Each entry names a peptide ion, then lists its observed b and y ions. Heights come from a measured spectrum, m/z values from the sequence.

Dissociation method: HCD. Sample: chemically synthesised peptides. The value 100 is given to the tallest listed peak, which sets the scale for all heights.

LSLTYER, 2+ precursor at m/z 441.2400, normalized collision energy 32
175.1190 | 33 [y1];
201.1234 | 28 [b2];
304.1616 | 6 [y2];
467.2249 | 34 [y3];
568.2725 | 91 [y4];
681.3566 | 82 [y5];
768.3887 | 100 [y6]

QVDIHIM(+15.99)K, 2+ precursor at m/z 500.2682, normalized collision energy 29
147.1128 | 31 [y1];
228.1343 | 17 [b2];
272.6492 | 13 [y4²⁺];
294.1482 | 58 [y2];
329.1913 | 31 [y5²⁺];
343.1612 | 3 [b3];
386.7047 | 24 [y6²⁺];
407.2323 | 44 [y3];
427.2155 | 12 [b7²⁺];
544.2912 | 78 [y4];
657.3752 | 25 [y5];
706.3882 | 5 [b6];
772.4022 | 100 [y6];
853.4236 | 6 [b7];
871.4706 | 12 [y7]

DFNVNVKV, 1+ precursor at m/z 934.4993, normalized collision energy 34
246.1812 | 37 [y2];
263.1026 | 42 [b2];
345.2496 | 10 [y3];
377.1456 | 100 [b3];
459.2926 | 19 [y4];
476.2140 | 46 [b4];
558.3610 | 5 [y5];
590.2569 | 20 [b5];
672.4039 | 2 [y6];
689.3253 | 19 [b6];
819.4723 | 2 [y7]

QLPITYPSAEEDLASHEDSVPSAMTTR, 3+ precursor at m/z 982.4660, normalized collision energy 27
175.1190 | 3 [y1];
242.1499 | 20 [b2];
339.2027 | 5 [b3];
377.2143 | 2 [y3];
452.2867 | 2 [b4];
508.2548 | 1 [y4];
553.3344 | 2 [b5];
579.2919 | 1 [y5];
665.8065 | 3 [y12²⁺];
666.3239 | 3 [y6];
709.3224 | 3 [y13²⁺];
716.3978 | 3 [b6];
744.8410 | 2 [y14²⁺];
763.3767 | 29 [y7];
801.3831 | 4 [y15²⁺];
862.4451 | 3 [y8];
949.4772 | 8 [y9];
987.9391 | 2 [y18²⁺];
1023.4576 | 2 [y19²⁺];
1064.5040 | 5 [y10];
1066.9736 | 4 [y20²⁺];
1115.5000 | 100 [y21²⁺];
1193.5466 | 7 [y11];
1197.0317 | 22 [y22²⁺];
1247.5555 | 36 [y23²⁺];
1285.0918 | 1 [b24²⁺];
1330.6056 | 4 [y12];
1344.6318 | 3 [b12];
1352.6240 | 55 [y25²⁺];
1417.6376 | 5 [y13];
1488.6747 | 4 [y14];
1601.7588 | 2 [y15];
1845.8284 | 1 [y17]

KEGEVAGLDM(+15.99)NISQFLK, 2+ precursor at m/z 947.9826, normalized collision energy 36
147.1128 | 69 [y1];
258.1448 | 36 [b2];
260.1969 | 59 [y2];
315.1663 | 12 [b3];
407.2653 | 67 [y3];
444.2089 | 39 [b4];
523.7448 | 5 [b10²⁺];
535.3239 | 34 [y4];
543.2773 | 44 [b5];
580.7662 | 12 [b11²⁺];
614.3144 | 50 [b6];
622.3559 | 100 [y5];
637.3083 | 17 [b12²⁺];
671.3359 | 17 [b7];
680.8243 | 3 [b13²⁺];
735.4399 | 19 [y6];
784.4199 | 37 [b8];
818.3878 | 9 [b15²⁺];
849.4828 | 17 [y7];
899.4469 | 47 [b9];
996.5182 | 12 [y8];
1046.4823 | 12 [b10];
1111.5452 | 12 [y9];
1160.5253 | 23 [b11];
1273.6093 | 11 [b12];
1281.6508 | 25 [y11];
1352.6879 | 19 [y12];
1360.6414 | 5 [b13]